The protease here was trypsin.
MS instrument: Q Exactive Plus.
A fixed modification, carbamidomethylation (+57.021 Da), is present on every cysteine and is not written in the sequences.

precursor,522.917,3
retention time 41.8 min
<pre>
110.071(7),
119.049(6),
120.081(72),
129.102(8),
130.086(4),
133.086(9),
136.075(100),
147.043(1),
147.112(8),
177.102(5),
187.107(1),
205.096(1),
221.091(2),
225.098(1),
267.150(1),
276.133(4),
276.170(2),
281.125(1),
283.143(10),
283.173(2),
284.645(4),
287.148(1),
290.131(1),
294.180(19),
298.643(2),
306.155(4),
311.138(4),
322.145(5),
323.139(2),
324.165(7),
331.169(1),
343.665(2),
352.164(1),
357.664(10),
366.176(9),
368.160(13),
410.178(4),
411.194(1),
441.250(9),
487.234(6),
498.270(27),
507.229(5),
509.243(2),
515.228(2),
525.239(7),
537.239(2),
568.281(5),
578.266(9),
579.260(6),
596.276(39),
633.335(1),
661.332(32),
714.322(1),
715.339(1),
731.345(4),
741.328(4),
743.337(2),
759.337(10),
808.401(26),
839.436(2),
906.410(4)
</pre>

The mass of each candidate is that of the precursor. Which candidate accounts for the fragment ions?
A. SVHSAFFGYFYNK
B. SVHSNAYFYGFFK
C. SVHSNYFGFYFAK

B
In terms of matched b and y ions, the counts are 4 for A, 15 for B and 5 for C.

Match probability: 99%
Fragment ions: y1 at 147.11 | y2 at 294.18 | y3 at 441.25 | y4 at 498.27 | y5 at 661.33 | y5(2+) at 331.17 | y6 at 808.40 | b2 at 187.11 | b3 at 324.17 | b4 at 411.19 | b5 at 525.24 | b6 at 596.28 | b6(2+) at 298.64 | b7 at 759.34 | b8 at 906.41 | y1-H2O at 129.10 | y1-NH3 at 130.09 | y2-H2O at 276.17 | y12-H2O(2+) at 731.35 | b3-H2O at 306.16 | b5-H2O at 507.23 | b6-H2O at 578.27 | b6-NH3(2+) at 290.13 | b7-H2O at 741.33 | a6 at 568.28 | int(GF-CO) at 177.10 | int(GF) at 205.10 | int(YG) at 221.09 | int(HS) at 225.10 | int(YF-CO) at 283.14 | int(YF) at 311.14 | int(GFF) at 352.16 | int(FYG) at 368.16 | int(HSNA) at 410.18 | int(FYGF) at 515.23 | imm(H) at 110.07 | imm(F) at 120.08 | imm(Y) at 136.08